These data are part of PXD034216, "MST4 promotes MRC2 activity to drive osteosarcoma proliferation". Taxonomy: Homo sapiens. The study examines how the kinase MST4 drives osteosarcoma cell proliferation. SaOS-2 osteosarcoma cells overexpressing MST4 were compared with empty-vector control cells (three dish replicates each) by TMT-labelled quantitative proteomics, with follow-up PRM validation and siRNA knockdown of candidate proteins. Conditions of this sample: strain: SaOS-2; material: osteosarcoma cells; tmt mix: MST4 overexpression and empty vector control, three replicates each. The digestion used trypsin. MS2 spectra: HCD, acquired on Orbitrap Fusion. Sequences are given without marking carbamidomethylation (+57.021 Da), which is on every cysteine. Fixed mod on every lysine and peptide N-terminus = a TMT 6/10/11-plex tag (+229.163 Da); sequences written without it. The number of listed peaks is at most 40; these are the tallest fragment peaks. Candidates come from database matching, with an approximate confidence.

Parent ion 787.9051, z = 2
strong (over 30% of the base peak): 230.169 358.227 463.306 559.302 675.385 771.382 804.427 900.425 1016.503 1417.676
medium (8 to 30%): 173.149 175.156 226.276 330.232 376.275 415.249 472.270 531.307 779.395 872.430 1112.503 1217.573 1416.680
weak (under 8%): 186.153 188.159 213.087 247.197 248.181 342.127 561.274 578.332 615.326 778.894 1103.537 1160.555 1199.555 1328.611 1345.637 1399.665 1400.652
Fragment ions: y1 +K 376.275, y2 +S 463.306, y3 +D 578.332, y4 +P 675.385, y5 +E 804.427, y7 +PD 1016.503, y8 +S 1103.537, y9 +G 1160.555, y10 +G 1217.573, b1 +Q 358.227, b2 +G 415.249, b3 +G 472.270, b4 +S 559.302, b6 +PD 771.382, b7 +E 900.425, b9 +PD 1112.503, a1 330.232, a4 531.307, a7 872.430, precursor-H2O++ 778.894, precursor-NH3++ 779.395, int. PD 213.087, int. PDE 342.127, intact tag 230.169
Best hit: QGGSPDEPDSK
Estimated confidence: very strong, 99%
Modifications: only the fixed ones
Elemental formula: C60[13C]8H109N15[15N]2O25
Error: -2.1 ppm
Explained intensity: 84%
Backbone bonds with an ion: 9 of 10
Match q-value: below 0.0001
From protein: A-kinase anchor protein 8-like (AKAP8L, Q9ULX6)
Protein positions: 280-290
Taxon: Homo sapiens
Stretches of unproven order: P5-D6